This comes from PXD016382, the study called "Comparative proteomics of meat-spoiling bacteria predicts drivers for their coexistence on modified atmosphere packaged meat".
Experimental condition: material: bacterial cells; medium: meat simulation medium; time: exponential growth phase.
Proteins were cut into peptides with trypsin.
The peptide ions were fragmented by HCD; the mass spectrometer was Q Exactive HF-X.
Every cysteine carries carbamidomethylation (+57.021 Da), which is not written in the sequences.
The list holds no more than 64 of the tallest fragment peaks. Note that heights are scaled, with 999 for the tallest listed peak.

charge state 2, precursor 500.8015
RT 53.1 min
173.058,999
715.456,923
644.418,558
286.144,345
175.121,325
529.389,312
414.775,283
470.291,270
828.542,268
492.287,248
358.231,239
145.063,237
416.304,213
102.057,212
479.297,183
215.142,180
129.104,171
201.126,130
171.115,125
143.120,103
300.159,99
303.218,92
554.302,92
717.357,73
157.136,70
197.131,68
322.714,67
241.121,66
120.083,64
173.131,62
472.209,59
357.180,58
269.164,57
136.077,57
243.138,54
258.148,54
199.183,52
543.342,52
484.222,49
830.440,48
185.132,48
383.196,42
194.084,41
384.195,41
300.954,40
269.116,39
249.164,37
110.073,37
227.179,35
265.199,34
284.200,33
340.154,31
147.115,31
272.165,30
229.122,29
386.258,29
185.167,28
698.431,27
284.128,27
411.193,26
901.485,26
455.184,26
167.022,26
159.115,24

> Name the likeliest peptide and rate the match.
[Carbamyl]-EIADILKR
Conf.: 90%

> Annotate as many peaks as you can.
175.121 y1, 303.218 y2, 416.304 y3, 529.389 y4, 265.199 y4 2+, 644.418 y5, 322.714 y5 2+, 715.456 y6, 358.231 y6 2+, 828.542 y7, 414.775 y7 2+, 173.058 b1, 286.144 b2, 357.180 b3, 472.209 b4, 698.431 y6-NH3, 145.063 a1, 258.148 a2, 492.287 p-NH3 2+, 157.136 internal IA-CO, 185.132 internal IA, 199.183 internal IL-CO, 201.126 internal DI-CO, 227.179 internal IL, 229.122 internal DI, 300.159 internal IAD, 102.057 imm(E)

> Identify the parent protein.
Small ribosomal subunit protein uS8 (rpsH, A0A1D2LJB2, Brochothrix thermosphacta), residues 35 to 42.

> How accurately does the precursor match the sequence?
The theoretical m/z is 500.7929, which gives an error of +17.1 ppm.